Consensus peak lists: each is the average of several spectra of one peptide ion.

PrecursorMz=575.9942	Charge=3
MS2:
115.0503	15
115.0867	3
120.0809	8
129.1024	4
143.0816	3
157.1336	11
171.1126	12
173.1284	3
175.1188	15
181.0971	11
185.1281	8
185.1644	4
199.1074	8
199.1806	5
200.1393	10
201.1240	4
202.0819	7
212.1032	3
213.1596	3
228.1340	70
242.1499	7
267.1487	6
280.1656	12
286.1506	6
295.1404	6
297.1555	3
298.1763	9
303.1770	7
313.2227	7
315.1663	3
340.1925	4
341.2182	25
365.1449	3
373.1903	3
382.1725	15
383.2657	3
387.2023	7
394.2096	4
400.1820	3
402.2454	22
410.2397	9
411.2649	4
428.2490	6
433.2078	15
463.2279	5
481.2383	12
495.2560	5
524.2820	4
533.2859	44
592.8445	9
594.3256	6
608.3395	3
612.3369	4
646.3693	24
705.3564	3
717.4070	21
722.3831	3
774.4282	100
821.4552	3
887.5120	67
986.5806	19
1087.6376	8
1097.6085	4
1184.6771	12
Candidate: [+43.0058]-ALISNPTVIGAIMVQR
Estimated probability: 0.99
Theoretical neutral mass: 1724.9607 Da | Intensity explained: 84% | Organism: Escherichia coli
Peak identities:
mz,ion
115.0503,b1
157.1336,int. AI-CO
171.1126,int. IG
173.1284,int. IS-CO
175.1188,y1
181.0971,int. PT-H2O
185.1281,int. AI
185.1644,int. VI-CO
199.1074,int. PT
200.1393,a2
201.1240,int. IS
202.0819,int. SN
212.1032,int. NP
213.1596,int. VI
228.1340,b2
242.1499,int. IGA
267.1487,y4²⁺
280.1656,int. PTV-H2O
286.1506,y2-NH3
297.1555,int. ISN-H2O
298.1763,int. PTV
303.1770,y2
313.2227,a3
315.1663,int. ISN
341.2182,b3
373.1903,int. GAIM
400.1820,int. SNPT
402.2454,y3
410.2397,b4-H2O
411.2649,int. PTVI
428.2490,b4
524.2820,b5-H2O
533.2859,y4
592.8445,y11²⁺
646.3693,y5
717.4070,y6
722.3831,b7-H2O
774.4282,y7
821.4552,b8-H2O
887.5120,y8
986.5806,y9
1087.6376,y10
1184.6771,y11

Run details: The sample was sourced from Escherichia coli. Method used for fragmentation: HCD.